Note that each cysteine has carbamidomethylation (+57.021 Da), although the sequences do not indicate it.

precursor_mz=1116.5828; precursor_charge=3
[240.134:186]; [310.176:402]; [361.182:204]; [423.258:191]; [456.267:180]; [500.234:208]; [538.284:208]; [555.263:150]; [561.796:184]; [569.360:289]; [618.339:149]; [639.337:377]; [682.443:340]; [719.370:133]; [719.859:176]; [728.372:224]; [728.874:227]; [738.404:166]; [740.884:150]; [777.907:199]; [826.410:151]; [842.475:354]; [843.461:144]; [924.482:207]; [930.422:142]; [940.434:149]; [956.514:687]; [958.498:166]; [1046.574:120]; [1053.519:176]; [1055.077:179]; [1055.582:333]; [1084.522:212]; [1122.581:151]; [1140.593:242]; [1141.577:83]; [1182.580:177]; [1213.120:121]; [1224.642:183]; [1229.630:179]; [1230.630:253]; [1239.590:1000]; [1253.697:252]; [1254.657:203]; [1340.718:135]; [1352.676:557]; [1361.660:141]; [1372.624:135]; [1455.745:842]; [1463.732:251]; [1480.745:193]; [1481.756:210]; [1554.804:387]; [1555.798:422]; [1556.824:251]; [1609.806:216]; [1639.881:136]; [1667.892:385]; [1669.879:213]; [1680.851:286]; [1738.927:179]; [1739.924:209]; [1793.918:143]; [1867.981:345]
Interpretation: RWLLLCNPSLSDVIAEKIGEEWVTDLYK - 0.99
Elemental formula: C153H239N37O45S
Calculated monoisotopic mass: 3346.7272 Da
Share of listed intensity explained: 79%
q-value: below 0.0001
Observed mass: 3346.727 Da
Order not fixed by the main ion series: R1-L3, P8-S9, Y27-K28
What each peak is:
[240.134:186] ?; [310.176:402] y2; [361.182:204] ?; [423.258:191] y3; [456.267:180] b3; [500.234:208] internal PSLSD; [538.284:208] y4; [555.263:150] ?; [561.796:184] b9-H2O++; [569.360:289] b4; [618.339:149] b10-H2O++; [639.337:377] y5; [682.443:340] b5; [719.370:133] b12-H2O++; [719.859:176] b12-NH3++; [728.372:224] b12++; [728.874:227] b12++ isotope; [738.404:166] y6; [740.884:150] y12++; [777.907:199] b13++; [826.410:151] ?; [842.475:354] b6; [843.461:144] ?; [924.482:207] y7; [930.422:142] ?; [940.434:149] ?; [956.514:687] b7; [958.498:166] ?; [1046.574:120] b18-NH3++; [1053.519:176] y8; [1055.077:179] b18++; [1055.582:333] b18++ isotope; [1084.522:212] ?; [1122.581:151] b9-H2O; [1140.593:242] b9; [1141.577:83] ?; [1182.580:177] y9; [1213.120:121] ?; [1224.642:183] ?; [1229.630:179] ?; [1230.630:253] ?; [1239.590:1000] y10; [1253.697:252] b10; [1254.657:203] ?; [1340.718:135] b11; [1352.676:557] y11; [1361.660:141] ?; [1372.624:135] ?; [1455.745:842] b12; [1463.732:251] y12-NH3; [1480.745:193] y12; [1481.756:210] y12 isotope; [1554.804:387] b13; [1555.798:422] b13 isotope; [1556.824:251] ?; [1609.806:216] y13; [1639.881:136] ?; [1667.892:385] b14; [1669.879:213] ?; [1680.851:286] y14; [1738.927:179] b15; [1739.924:209] b15 isotope; [1793.918:143] y15; [1867.981:345] b16

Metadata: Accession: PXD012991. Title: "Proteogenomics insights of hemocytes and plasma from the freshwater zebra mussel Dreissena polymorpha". Sample species: Dreissena polymorpha. enzyme=trypsin. Data acquired on Q Exactive.